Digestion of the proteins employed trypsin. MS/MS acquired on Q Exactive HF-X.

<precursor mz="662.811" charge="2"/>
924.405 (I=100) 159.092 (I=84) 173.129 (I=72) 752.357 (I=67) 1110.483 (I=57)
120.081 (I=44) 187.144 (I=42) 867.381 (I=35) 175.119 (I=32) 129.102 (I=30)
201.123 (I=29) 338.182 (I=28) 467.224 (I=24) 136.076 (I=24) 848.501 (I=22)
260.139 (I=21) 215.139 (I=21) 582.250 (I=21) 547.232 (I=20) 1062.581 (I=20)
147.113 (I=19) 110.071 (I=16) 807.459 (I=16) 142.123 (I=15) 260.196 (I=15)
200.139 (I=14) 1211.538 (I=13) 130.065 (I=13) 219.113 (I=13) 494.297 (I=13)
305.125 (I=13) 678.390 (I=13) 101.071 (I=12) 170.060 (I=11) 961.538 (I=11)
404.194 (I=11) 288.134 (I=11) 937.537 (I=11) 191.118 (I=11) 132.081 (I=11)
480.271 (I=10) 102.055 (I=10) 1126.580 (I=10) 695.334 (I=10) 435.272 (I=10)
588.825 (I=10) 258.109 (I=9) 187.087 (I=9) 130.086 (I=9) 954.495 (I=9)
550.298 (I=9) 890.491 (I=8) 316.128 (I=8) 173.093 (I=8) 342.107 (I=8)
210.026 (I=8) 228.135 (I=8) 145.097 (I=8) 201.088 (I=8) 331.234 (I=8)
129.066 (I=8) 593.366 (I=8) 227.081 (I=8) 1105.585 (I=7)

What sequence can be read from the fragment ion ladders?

The precursor, m/z 662.811 with charge state 2+, has neutral mass 1323.607 Da.

The y ladder begins at 19.018 (water plus a proton) and is read from the C-terminus:
y1 175.119: +156.101 = R
y2 338.182: +163.063 = Y
y3 467.224: +129.042 = E
y4 582.250: +115.026 = D
y5 695.334: +113.084 = L/I
y6 752.357: +57.023 = G
y7 867.381: +115.024 = D
y8 924.405: +57.024 = G
y9 1110.483: +186.078 = W
y10 1211.538: +101.055 = T
Subtracting the last y ion from MH+: 113.08 = L/I

The peptide comes out as ITWGDGLDEYR, calculated mass 1323.610 Da. The masses do not tell L from I, so that choice is not read from the ladders.

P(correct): 99%
Peak identities:
y1	175.119
y2	338.182
y3	467.224
y4	582.250
y5	695.334
y6	752.357
y7	867.381
y8	924.405
y9	1110.483
y10	1211.538
b2	215.139
y9-NH3^2	547.232
a2	187.144
TW-CO internal	260.139
TW internal	288.134
E immonium	102.055
Y immonium	136.076
W immonium	159.092